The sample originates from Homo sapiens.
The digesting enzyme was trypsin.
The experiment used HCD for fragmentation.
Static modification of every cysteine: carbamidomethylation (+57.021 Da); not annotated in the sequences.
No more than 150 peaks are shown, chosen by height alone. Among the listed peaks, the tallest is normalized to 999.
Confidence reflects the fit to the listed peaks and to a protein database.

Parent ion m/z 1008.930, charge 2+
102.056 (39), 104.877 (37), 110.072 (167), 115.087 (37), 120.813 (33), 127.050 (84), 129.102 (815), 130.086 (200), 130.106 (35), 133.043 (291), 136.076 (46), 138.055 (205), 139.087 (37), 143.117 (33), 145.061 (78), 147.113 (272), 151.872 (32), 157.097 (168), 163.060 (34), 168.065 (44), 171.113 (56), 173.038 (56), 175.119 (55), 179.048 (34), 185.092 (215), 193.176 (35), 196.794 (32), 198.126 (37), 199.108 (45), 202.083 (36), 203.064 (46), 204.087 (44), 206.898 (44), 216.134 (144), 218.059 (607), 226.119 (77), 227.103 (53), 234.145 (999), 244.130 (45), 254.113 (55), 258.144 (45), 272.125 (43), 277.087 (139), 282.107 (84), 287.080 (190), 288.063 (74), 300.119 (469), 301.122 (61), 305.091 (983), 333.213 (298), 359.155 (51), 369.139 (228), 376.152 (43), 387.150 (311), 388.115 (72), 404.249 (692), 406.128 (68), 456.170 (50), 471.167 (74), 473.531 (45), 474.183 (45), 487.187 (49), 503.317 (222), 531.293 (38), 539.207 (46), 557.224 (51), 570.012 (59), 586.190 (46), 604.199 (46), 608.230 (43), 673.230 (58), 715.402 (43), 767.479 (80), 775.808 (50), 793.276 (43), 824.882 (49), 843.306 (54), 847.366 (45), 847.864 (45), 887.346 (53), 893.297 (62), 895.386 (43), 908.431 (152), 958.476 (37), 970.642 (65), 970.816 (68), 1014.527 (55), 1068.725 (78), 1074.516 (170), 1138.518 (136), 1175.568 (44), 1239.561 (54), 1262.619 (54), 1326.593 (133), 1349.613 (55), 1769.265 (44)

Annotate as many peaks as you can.
147.113: y1 +K, 234.145: y2 +S, 333.213: y3 +V, 404.249: y4 +A, 503.317: y5 +V, 908.431: y8 +EM[+15.9949]E, 1138.518: y10 +TE, 1239.561: y11 +T, 1326.593: y12 +S, 218.059: b2 +CG, 305.091: b3 +S, 604.199: b6 +PSD, 129.102: y1-H2O, 130.086: y1-NH3, 216.134: y2-H2O, 1175.568: y11-CH4SO, 287.080: b3-H2O, 471.167: b5-H2O, 586.190: b6-H2O, 673.230: b7-H2O, 133.043: a1, 127.050: int. GS-H2O, 143.117: int. VA-CO, 145.061: int. GS, 157.097: int. SP-CO, 171.113: int. VA, 185.092: int. SP, 203.064: int. SD, 254.113: int. SPS-H2O, 258.144: int. AVS, 272.125: int. SPS, 282.107: int. PSD-H2O, 300.119: int. PSD, 376.152: int. M[+15.9949]EV, 387.150: int. SPSD, 388.115: int. EEM[+15.9949]-H2O, 406.128: int. EEM[+15.9949], 474.183: int. PSDSS, 102.056: immonium E, 130.106: y1-H2O 13C, 301.122: int. PSD 13C

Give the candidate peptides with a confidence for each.
CGSPSDSSTTEEM[+15.9949]EVAVSK
How sure: fairly confident

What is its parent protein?
RAC-beta serine/threonine-protein kinase (AKT2, P31751), residues 124 to 142.